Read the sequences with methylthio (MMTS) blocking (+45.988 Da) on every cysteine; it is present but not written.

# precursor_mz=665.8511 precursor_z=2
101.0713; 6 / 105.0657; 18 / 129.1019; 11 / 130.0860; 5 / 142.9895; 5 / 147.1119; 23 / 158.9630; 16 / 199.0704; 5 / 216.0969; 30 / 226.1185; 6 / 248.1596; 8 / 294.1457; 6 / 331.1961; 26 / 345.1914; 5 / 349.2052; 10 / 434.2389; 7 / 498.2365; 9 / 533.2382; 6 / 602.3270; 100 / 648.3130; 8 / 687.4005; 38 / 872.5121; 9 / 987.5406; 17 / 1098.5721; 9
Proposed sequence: SQQDGKPQITTK (confidence 0.99)
PTMs: none
Calculated monoisotopic mass: 1329.6888 Da
Error: -0.9 ppm
Matched intensity: 53%
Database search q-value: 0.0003
From protein: Bud site selection protein RAX1 (RAX1, Q08760)
Protein positions: 167-178
Measured neutral mass: 1329.688 Da
Ions assigned: Imm-Q at 101.0713, y1-H2O at 129.1019, y1-NH3 at 130.0860, y1 at 147.1119, b2-NH3 at 199.0704, b2 at 216.0969, internal PQ at 226.1185, y2 at 248.1596, y3-H2O at 331.1961, y3 at 349.2052, y6 at 687.4005, y8 at 872.5121, y9 at 987.5406, y10-NH3 at 1098.5721

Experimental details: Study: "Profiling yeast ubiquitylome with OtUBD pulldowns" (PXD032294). Sample origin: Saccharomyces cerevisiae. Experimental condition: material: whole cell lysate, affinity pulldown eluate; medium: YPD; time: mid-exponential phase. The digest was prepared with trypsin. The data come from Q Exactive.